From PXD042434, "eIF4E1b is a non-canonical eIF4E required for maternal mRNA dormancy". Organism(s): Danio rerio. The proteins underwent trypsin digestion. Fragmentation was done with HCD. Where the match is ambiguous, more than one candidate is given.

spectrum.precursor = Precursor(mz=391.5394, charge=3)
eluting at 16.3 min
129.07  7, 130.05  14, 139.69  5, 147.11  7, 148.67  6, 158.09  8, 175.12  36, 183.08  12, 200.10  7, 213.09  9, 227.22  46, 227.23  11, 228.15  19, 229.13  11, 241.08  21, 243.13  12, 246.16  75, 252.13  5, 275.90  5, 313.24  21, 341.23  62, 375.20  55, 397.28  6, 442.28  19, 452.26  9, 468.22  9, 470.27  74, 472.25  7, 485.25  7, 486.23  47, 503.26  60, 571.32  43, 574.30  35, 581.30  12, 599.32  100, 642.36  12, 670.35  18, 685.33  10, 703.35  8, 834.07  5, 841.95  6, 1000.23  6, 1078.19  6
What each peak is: {"y1 +R": 175.12, "y2 +A": 246.16, "y3 +E": 375.20, "y4 +Q": 503.26, "y4²⁺": 252.13, "y5 +A": 574.30, "b2 +RA": 228.15, "b3 +L": 341.23, "b4 +E": 470.27, "b5 +E": 599.32, "b6 +A": 670.35, "y1-NH3": 158.09, "y2-NH3": 229.13, "y4-H2O": 485.25, "y4-NH3": 486.23, "y4-H2O²⁺": 243.13, "y6-H2O": 685.33, "b4-H2O": 452.26, "b5-H2O": 581.30, "a3": 313.24, "a4": 442.28, "a5": 571.32, "a6": 642.36, "int. AQ": 200.10}
Putative peptide: RALEEAQEAR
Estimated confidence: 0.99
Elemental formula: C47H81N17O18
Explained intensity: 80%
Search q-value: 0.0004
Species: Danio rerio
Order not fixed by the main ion series: R1-A2